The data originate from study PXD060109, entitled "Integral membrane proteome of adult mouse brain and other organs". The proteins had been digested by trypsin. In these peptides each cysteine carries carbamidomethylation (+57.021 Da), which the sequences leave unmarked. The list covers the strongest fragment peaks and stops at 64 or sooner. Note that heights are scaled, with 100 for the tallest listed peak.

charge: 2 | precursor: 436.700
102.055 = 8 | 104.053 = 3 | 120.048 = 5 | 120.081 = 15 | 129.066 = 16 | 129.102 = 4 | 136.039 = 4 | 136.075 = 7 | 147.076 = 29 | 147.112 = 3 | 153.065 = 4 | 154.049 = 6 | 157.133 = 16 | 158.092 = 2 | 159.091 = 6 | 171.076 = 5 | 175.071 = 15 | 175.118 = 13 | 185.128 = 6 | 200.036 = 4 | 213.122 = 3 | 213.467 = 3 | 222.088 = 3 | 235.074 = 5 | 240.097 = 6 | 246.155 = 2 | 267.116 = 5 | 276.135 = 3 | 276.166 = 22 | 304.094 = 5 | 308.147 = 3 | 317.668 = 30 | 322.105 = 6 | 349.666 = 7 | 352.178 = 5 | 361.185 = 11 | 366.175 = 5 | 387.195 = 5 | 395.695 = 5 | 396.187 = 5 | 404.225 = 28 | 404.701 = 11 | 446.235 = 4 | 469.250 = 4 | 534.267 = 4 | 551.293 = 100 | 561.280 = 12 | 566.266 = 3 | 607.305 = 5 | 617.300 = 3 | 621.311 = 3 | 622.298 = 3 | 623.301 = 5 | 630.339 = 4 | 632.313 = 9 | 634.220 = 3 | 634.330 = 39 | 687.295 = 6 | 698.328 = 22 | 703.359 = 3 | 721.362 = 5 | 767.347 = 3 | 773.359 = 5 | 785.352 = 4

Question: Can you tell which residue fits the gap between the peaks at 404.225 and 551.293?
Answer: The interval measures 147.068 and matches phenylalanine (F), residue mass 147.068.

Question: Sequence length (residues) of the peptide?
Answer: Its length is 7 residues.

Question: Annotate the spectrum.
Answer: y1 +R at 175.118; y2 +T at 276.166; y3 +Q at 404.225; y4 +F at 551.293; y5 +M(+15.99) at 698.328; y5++ at 349.666; y6 +S at 785.352; b2 +SS at 175.071; b3 +M(+15.99) at 322.105; y1-NH3 at 158.092; y3-NH3 at 387.195; y4-NH3 at 534.267; y5-CH4SO at 634.330; y5-CH4SO++ at 317.668; y6-CH4SO at 721.362; y6-H2O at 767.347; b3-H2O at 304.094; a2 at 147.076; precursor-CH4SO++ at 404.701; internal SM(+15.99) at 235.074; internal FQ at 276.135; immonium M at 104.053; immonium F at 120.081

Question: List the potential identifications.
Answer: SSM(+15.99)FQTR, probability 99%

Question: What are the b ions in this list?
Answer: b2 and b3.

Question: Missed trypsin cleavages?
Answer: No missed sites.